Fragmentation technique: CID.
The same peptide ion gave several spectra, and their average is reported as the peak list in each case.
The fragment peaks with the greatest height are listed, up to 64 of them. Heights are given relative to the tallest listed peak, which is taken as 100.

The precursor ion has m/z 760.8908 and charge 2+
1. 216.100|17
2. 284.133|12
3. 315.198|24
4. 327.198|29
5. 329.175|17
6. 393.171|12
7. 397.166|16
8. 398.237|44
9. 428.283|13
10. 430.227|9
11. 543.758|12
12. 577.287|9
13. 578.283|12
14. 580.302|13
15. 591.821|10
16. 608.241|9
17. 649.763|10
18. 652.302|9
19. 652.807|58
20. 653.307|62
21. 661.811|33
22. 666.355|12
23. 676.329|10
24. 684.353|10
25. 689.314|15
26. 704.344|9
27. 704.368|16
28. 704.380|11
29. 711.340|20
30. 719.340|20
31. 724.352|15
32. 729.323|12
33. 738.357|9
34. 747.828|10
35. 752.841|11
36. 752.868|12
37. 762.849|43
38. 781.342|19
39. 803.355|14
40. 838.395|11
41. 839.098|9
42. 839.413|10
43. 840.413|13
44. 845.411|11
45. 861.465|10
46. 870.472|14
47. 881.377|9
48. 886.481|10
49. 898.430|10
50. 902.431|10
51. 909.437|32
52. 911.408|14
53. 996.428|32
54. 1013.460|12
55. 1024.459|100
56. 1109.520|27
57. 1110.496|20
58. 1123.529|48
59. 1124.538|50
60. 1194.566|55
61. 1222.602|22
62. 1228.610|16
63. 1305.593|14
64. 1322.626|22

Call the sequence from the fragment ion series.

A precursor at m/z 760.8908 with charge 2+ means a neutral mass of 1519.767 Da.

Stepping through the y ions from the C-terminus, beginning from water plus a proton (19.018):
y 315.198: +296.180 = an open gap
y 430.227: +115.029 = D
y 577.287: +147.060 = F
y 724.352: +147.065 = F
y 838.395: +114.043 = N
y 909.437: +71.042 = A
y 1024.459: +115.022 = D
y 1123.529: +99.070 = V
y 1194.566: +71.037 = A
y 1322.626: +128.060 = Q
Last y ion to whole peptide (MH+): 198.15 = tentatively V + V

Here is the b series, read from the N-terminus and starting from a proton (1.007):
b 327.198: +326.191 = an open gap
b 398.237: +71.039 = A

Combined: [gap 198.15]QAVDANFFD[gap 296.180]. These steps give only the mass of each gap.

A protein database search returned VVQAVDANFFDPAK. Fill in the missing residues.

VV weighs 198.137, for the gap of 198.15.
PAK weighs 296.185, for the gap of 296.180.
Total: 1519.767 Da calculated, 1519.767 Da from the precursor.

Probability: 0.99
Fragment annotation: y9 = 1024.459; y12-NH3++ = 653.307; y12-H2O++ = 652.807; y11 = 1194.566; y10 isotope = 1124.538; y10 = 1123.529; b4 = 398.237; y12++ = 661.811; y8 = 909.437; b3 = 327.198; y3 = 315.198; y12 = 1322.626; y13++ = 711.340; y6 = 724.352; y12-NH3 = 1305.593; y7 = 838.395; y7 isotope = 839.413; y5 = 577.287; y4 = 430.227